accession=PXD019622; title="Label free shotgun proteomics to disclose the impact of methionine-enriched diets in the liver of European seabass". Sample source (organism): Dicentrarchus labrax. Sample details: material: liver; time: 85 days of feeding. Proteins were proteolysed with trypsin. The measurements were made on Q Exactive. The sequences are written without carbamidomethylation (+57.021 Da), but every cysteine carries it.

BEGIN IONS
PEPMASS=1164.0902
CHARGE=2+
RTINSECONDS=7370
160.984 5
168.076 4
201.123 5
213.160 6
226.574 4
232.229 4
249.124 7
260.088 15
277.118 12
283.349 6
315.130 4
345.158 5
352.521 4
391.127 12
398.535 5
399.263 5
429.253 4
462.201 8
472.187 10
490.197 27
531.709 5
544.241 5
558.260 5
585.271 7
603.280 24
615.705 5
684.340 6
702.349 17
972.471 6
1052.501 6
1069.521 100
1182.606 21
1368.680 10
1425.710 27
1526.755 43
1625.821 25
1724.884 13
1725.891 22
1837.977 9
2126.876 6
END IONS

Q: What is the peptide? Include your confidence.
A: SGDMVIVVTGWIPGSGHTNIMR
How sure: confident

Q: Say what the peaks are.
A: 972.471: y9 | 1069.521: y10 | 1182.606: y11 | 1368.680: y12 | 1425.710: y13 | 1526.755: y14 | 1625.821: y15 | 1724.884: y16 | 1837.977: y17 | 260.088: b3 | 391.127: b4 | 490.197: b5 | 603.280: b6 | 702.349: b7 | 1052.501: y10-NH3 | 472.187: b5-H2O | 585.271: b6-H2O | 684.340: b7-H2O | 462.201: a5 | 201.123: int. VT | 213.160: int. VI | 345.158: int. TGW | 1725.891: y16 13C

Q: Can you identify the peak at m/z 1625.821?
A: m/z 1625.821 represents y15, namely the last 15 residues (VTGWIPGSGHTNIMR), charge 1+.

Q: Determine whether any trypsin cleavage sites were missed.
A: No missed sites.

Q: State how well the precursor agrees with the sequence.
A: Compared with the calculated m/z (1164.0854), the error amounts to +4.1 ppm.